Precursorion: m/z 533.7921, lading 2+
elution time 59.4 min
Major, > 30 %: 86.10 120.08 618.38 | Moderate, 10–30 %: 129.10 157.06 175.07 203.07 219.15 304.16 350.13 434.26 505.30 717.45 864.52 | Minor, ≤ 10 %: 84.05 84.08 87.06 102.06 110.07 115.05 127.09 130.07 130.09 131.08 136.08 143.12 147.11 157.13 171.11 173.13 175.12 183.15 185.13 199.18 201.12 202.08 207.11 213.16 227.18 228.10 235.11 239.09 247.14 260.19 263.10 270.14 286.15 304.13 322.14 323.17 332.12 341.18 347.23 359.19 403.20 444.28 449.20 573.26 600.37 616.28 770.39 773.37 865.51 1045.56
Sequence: SN[Deamidated]FVLASSLK
Confidence: 98%
Calculated monoisotopic mass: 1065.5706 Da | Intensity explained: 76% | Measured neutral mass: 1065.570 Da | Order not shown by the fragments: S1-N2
What each peak is: 147.11: y1 +K, 260.19: y2 +L, 347.23: y3 +S, 434.26: y4 +S, 505.30: y5 +A, 618.38: y6 +L, 717.45: y7 +V, 864.52: y8 +F, 203.07: b2 +SN[Deamidated], 350.13: b3 +F, 449.20: b4 +V, 129.10: y1-H2O, 130.09: y1-NH3, 600.37: y6-H2O, 332.12: b3-H2O, 175.07: a2, 322.14: a3, 157.13: int(LA-CO), 173.13: int(SL-CO), 185.13: int(LA), 201.12: int(SL), 213.16: int(VL), 219.15: int(FV-CO), 235.11: int(N[Deamidated]F-CO), 247.14: int(FV), 263.10: int(N[Deamidated]F), 359.19: int(LASS), 84.08: Imm-K-NH3, 86.10: Imm-L/I, 120.08: Imm-F

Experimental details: The biological source of the sample is Streptococcus mutans serotype C. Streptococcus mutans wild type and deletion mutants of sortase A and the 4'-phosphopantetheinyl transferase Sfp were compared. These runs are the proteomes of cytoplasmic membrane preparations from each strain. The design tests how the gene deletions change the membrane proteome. Sample conditions: material: cytoplasmic membrane; medium: Terleckyj defined medium; genotype: srtA deletion. Proteins were proteolysed with trypsin. The instrument in this experiment was Q Exactive HF.